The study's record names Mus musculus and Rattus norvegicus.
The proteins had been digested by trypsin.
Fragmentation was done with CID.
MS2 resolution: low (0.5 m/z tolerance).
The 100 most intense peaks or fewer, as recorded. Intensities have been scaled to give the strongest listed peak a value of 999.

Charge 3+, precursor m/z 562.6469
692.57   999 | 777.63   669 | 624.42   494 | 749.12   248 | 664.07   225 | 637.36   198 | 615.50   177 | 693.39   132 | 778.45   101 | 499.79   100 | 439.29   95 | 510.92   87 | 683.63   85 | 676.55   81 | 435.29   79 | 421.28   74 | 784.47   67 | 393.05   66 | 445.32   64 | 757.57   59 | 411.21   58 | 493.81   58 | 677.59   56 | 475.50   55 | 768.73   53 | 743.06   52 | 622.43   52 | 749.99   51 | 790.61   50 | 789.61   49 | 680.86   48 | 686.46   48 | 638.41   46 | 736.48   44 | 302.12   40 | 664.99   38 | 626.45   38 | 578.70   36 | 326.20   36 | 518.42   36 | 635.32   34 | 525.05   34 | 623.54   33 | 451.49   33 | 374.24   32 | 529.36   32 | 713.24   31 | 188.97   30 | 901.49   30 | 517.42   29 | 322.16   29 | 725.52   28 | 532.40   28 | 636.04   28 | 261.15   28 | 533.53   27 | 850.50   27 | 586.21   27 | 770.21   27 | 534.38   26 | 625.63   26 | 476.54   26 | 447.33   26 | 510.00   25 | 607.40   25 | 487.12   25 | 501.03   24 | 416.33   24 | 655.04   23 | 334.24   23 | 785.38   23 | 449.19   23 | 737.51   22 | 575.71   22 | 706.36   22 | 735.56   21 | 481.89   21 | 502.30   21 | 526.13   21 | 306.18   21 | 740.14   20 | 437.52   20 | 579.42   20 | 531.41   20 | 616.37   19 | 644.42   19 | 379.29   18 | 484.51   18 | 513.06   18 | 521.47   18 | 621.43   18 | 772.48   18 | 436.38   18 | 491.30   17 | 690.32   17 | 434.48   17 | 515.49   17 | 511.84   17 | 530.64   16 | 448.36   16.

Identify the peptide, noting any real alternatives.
{"[Gln->pyro-Glu]-QLTIFNTQAQIAIGGK": "99%"}

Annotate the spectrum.
y12^2 624.42
y12-H2O^2 615.50
b4 439.29
y5 445.32
y8 757.57
y7 686.46
b3 326.20
y4 374.24
y3 261.15

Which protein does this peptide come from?
Neurexin-3 (Nrxn3, Q6P9K9, Mus musculus), residues 1238 to 1253; the same sequence is also encoded elsewhere (other genes: 3).